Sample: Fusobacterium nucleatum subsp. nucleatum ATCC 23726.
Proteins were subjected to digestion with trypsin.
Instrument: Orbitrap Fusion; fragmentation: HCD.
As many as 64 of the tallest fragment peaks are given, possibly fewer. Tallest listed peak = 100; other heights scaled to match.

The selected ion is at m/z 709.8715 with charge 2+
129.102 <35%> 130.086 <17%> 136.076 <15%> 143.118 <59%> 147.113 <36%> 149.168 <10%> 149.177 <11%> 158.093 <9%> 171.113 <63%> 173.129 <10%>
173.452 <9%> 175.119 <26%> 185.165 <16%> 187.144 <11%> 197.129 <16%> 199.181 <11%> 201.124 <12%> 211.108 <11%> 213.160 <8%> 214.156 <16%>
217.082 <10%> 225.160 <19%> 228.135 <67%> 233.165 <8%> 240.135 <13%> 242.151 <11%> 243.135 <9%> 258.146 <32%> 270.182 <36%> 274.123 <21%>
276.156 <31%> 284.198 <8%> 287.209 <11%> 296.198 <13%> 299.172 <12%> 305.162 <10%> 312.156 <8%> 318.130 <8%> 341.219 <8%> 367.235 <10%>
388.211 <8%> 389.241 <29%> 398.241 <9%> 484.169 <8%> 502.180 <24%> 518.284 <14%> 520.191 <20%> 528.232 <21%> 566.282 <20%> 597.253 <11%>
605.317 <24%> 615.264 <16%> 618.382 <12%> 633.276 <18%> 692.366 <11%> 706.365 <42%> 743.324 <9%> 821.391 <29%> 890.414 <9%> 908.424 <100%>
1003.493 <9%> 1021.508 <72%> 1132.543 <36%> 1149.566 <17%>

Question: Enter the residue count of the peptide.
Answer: Its length is 13 residues.

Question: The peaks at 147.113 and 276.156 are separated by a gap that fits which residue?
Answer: A difference of 129.043 is observed; it matches glutamate (E), residue mass 129.043.

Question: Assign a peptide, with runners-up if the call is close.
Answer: GLVQLSDTSEIEK 0.99

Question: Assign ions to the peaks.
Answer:
| m/z | ion |
|---|---|
| 129.102 | y(1)-H2O+ |
| 130.086 | y(1)-NH3+ |
| 143.118 | a(2)+ |
| 147.113 | y(1)+ |
| 171.113 | b(2)+ |
| 173.129 | internal LS-CO |
| 185.165 | internal LV-CO |
| 201.124 | internal LS |
| 213.160 | internal LV |
| 214.156 | internal QL-CO |
| 217.082 | internal DT |
| 228.135 | internal VQ |
| 242.151 | internal QL |
| 243.135 | internal EI |
| 258.146 | y(2)-H2O+ |
| 270.182 | b(3)+ |
| 276.156 | y(2)+ |
| 318.130 | internal TSE |
| 341.219 | internal LVQ |
| 389.241 | y(3)+ |
| 398.241 | b(4)+ |
| 518.284 | y(4)+ |
| 566.282 | y(10)-H2O++ |
| 605.317 | y(5)+ |
| 706.365 | y(6)+ |
| 821.391 | y(7)+ |
| 890.414 | y(8)-H2O+ |
| 908.424 | y(8)+ |
| 1003.493 | y(9)-H2O+ |
| 1021.508 | y(9)+ |
| 1132.543 | y(10)-NH3+ |
| 1149.566 | y(10)+ |